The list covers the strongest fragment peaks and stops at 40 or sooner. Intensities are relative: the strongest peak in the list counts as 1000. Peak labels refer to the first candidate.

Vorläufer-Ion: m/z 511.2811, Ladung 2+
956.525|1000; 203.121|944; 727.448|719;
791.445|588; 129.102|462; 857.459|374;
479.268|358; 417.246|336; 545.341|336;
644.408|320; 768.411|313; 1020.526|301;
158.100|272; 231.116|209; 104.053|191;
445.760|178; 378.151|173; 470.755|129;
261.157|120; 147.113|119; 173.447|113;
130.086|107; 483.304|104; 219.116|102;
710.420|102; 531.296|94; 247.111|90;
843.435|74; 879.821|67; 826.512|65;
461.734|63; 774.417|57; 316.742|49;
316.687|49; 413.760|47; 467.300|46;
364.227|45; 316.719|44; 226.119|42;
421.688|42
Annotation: 104.053: immonium M; 129.102: y1-H2O; 130.086: y1-NH3; 147.113: y1; 203.121: a2; 219.116: int(VM[Oxidation]-CO); 231.116: b2; 247.111: int(VM[Oxidation]); 261.157: y2; 378.151: b3; 413.760: y8-CH4SO++; 417.246: y4; 445.760: y8++; 545.341: y5; 644.408: y6; 727.448: y7-CH4SO; 774.417: y7-NH3; 791.445: y7; 826.512: y8-CH4SO
First choice: MVM[Oxidation]VKGVNK
Assignment confidence: confident
Other contenders: none close
Modified residues: oxidation on M3; Monoisotopic mass: 1020.5460 Da; Share of listed intensity explained: 58%; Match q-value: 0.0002; Source protein: Renin receptor (ATP6AP2, O75787); Taxon: Homo sapiens; Measured neutral mass: 1020.548 Da; Stretches of unproven order: G6-V7

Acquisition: The analysed material came from Homo sapiens. The peptides under study were measured in the absence of a protease digestion step. Analysis was carried out on Orbitrap Fusion.